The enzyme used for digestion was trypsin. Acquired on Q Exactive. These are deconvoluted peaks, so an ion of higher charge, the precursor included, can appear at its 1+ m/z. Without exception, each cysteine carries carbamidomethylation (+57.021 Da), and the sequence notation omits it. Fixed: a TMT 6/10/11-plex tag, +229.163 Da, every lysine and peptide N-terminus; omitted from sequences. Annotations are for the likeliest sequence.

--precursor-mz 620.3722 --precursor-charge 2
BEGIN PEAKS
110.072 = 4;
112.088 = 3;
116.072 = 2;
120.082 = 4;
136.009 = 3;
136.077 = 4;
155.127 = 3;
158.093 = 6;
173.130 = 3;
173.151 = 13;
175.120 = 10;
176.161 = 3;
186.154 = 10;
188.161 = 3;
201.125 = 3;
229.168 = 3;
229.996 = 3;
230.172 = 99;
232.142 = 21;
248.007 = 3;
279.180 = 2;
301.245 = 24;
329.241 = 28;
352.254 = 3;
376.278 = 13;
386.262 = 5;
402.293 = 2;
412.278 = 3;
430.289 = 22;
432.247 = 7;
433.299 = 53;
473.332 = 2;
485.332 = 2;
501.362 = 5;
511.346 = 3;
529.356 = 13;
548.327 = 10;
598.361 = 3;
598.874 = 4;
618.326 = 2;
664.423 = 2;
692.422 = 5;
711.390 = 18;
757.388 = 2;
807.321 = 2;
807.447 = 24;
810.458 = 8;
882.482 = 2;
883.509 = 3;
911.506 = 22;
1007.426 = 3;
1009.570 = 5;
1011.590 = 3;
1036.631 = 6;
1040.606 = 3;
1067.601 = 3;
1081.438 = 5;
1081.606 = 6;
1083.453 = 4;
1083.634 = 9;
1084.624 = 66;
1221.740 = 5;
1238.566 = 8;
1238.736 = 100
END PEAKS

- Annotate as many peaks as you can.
  * 230.17 = intact tag
* 433.30 = y(2)
* 329.24 = b(1)
* 807.45 = b(5)
* 301.25 = a(1)
* 911.51 = y(6)
* 430.29 = b(2)
* 711.39 = y(4)
* 529.36 = b(3)
* 376.28 = y(1)
* 548.33 = y(3)
* 810.46 = y(5)
* 501.36 = a(3)
* 692.42 = b(4)
* 136.08 = imm Y
* 511.35 = b(3)-H2O
* 412.28 = b(2)-H2O
* 402.29 = a(2)
* 664.42 = a(4)

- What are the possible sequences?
  VTVYDGK
Probability correct: 99%